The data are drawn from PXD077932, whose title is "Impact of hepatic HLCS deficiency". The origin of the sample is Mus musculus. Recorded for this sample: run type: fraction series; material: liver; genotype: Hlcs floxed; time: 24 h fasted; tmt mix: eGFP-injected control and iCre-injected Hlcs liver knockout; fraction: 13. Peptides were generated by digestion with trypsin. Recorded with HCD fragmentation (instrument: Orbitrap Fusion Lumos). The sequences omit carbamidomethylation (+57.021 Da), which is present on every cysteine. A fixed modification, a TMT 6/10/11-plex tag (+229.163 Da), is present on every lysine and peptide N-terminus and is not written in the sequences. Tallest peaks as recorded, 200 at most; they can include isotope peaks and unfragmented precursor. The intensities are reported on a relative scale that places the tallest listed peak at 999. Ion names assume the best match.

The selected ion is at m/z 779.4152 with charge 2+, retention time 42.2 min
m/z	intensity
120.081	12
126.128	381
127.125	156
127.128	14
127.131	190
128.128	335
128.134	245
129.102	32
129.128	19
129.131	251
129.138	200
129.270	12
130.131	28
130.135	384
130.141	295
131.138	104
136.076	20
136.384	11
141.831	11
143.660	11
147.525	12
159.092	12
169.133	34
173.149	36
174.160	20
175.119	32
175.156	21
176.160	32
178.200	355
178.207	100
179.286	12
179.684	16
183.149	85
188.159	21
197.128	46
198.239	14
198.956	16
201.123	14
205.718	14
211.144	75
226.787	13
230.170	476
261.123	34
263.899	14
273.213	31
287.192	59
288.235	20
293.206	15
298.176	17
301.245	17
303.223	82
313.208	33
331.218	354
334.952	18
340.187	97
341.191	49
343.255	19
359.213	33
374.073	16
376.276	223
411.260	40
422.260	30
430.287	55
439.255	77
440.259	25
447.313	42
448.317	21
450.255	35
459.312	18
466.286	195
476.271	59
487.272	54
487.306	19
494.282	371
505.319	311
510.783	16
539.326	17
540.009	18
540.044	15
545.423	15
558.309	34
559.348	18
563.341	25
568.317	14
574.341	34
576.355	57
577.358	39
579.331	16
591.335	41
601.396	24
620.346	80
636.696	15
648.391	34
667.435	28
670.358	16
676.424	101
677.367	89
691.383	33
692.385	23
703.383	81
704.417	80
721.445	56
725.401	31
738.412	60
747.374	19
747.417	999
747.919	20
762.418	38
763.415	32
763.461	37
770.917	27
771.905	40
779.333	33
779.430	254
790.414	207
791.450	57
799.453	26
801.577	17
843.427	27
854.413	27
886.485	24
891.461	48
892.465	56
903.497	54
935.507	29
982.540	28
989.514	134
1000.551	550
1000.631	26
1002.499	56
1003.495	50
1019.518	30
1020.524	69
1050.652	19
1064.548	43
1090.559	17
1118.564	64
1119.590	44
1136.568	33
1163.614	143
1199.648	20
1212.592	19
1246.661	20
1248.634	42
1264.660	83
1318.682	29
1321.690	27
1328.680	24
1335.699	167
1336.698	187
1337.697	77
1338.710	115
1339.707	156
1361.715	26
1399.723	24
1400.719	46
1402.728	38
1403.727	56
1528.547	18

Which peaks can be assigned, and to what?
126.128 (reporter ion); 127.125 (reporter ion); 127.128 (reporter ion); 127.131 (reporter ion); 128.128 (reporter ion); 128.134 (reporter ion); 129.128 (reporter ion); 129.131 (reporter ion); 129.138 (reporter ion); 130.131 (reporter ion); 130.135 (reporter ion); 130.141 (reporter ion); 131.138 (reporter ion); 136.076 (imm Y); 230.170 (whole tag); 298.176 (int PIS); 303.223 (a1); 331.218 (b1); 376.276 (y1); 466.286 (a2); 476.271 (b2-H2O); 487.306 (y2-H2O); 494.282 (b2); 505.319 (y2); 563.341 (a3); 591.335 (b3); 620.346 (y3); 676.424 (a4); 703.383 (y4-CH4SO); 704.417 (b4); 747.417 (precursor-CH4SO²⁺); 747.919 (precursor-CH4SO²⁺ M+1); 763.461 (a5); 790.414 (y5-CH4SO); 791.450 (b5); 854.413 (y5); 903.497 (y6-CH4SO); 989.514 (b7-CH4SO); 1000.551 (y7-CH4SO); 1064.548 (y7); 1118.564 (b8-CH4SO); 1163.614 (y8-CH4SO)

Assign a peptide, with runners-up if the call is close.
  TYPISM[Oxidation]DEK: 0.99

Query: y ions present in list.
y1, y2, y3, y5 and y7.

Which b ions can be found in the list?
b1, b2, b3, b4 and b5.